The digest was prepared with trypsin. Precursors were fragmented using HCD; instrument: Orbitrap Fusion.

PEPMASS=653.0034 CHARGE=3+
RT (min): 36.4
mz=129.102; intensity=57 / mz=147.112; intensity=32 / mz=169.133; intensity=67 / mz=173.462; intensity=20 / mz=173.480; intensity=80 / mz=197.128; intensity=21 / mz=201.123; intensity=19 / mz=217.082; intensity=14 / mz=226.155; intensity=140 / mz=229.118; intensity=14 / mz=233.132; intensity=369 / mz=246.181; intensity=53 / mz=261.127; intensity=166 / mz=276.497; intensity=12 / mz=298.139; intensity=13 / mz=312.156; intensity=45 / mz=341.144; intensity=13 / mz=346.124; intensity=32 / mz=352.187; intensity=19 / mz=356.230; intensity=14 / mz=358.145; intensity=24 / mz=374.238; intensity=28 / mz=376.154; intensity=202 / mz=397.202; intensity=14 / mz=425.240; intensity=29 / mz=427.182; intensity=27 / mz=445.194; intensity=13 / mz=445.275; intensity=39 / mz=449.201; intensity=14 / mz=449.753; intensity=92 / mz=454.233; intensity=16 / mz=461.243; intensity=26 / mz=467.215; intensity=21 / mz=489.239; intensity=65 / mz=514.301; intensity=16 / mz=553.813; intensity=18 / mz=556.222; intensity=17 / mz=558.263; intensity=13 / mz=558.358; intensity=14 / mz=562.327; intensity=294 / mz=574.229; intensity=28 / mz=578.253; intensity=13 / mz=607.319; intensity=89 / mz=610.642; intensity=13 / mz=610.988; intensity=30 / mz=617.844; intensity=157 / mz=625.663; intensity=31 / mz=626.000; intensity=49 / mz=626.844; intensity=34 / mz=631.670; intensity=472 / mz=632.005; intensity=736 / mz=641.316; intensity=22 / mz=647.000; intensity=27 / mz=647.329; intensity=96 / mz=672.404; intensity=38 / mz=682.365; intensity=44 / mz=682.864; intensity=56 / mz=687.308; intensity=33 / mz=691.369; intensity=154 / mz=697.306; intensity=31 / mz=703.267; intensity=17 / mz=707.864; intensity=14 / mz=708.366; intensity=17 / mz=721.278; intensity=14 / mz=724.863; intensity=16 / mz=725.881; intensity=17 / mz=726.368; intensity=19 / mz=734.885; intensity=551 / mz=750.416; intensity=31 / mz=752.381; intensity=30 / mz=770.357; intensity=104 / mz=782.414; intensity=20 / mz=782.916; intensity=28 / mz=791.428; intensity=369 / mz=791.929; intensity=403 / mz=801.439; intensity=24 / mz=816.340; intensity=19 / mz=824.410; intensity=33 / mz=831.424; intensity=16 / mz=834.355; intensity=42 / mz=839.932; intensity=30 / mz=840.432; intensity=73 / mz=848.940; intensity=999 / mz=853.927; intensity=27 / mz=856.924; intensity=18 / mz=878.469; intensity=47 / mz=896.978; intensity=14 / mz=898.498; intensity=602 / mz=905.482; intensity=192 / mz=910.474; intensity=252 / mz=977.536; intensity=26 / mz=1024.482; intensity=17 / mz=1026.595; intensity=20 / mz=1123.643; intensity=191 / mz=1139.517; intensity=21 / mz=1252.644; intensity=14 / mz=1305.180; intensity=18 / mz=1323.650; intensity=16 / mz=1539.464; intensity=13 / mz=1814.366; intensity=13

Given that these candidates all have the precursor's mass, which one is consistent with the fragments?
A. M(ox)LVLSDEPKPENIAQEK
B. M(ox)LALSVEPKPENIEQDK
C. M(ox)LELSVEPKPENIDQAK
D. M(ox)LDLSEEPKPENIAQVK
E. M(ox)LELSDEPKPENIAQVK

M(ox)LDLSEEPKPENIAQVK, candidate D. In terms of matched b and y ions, the counts are 5 for A, 4 for B, 5 for C, 22 for D and 17 for E.

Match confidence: very strong
Labelled peaks: 147.112 y1+, 246.181 y2+, 374.238 y3+, 445.275 y4+, 558.358 y5+, 672.404 y6+, 801.439 y7+, 898.498 y8+, 449.753 y8++, 1026.595 y9+, 1123.643 y10+, 562.327 y10++, 626.844 y11++, 691.369 y12++, 734.885 y13++, 791.428 y14++, 848.940 y15++, 905.482 y16++, 261.127 b2+, 376.154 b3+, 489.239 b4+, 834.355 b7+, 129.102 y1-H2O+, 356.230 y3-H2O+, 553.813 y10-NH3++, 617.844 y11-H2O++, 682.365 y12-H2O++, 725.881 y13-H2O++, 726.368 y13-NH3++, 782.916 y14-NH3++, 839.932 y15-H2O++, 840.432 y15-NH3++, 896.978 y16-NH3++, 197.128 b2-CH4SO+, 312.156 b3-CH4SO+, 358.145 b3-H2O+, 425.240 b4-CH4SO+, 558.263 b5-H2O+, 641.316 b6-CH4SO+, 687.308 b6-H2O+, 770.357 b7-CH4SO+, 816.340 b7-H2O+, 233.132 a2+, 461.243 a4+, 631.670 p-CH4SO+++, 647.000 p-H2O+++, 647.329 p-NH3+++, 201.123 internal LS, 217.082 internal SE, 226.155 internal PK, 229.118 internal LD, 341.144 internal PEN, 346.124 internal SEE, 445.194 internal DLSE, 454.233 internal PENI, 632.005 p-CH4SO+++ isotope, 682.864 y12-H2O++ isotope, 791.929 y14++ isotope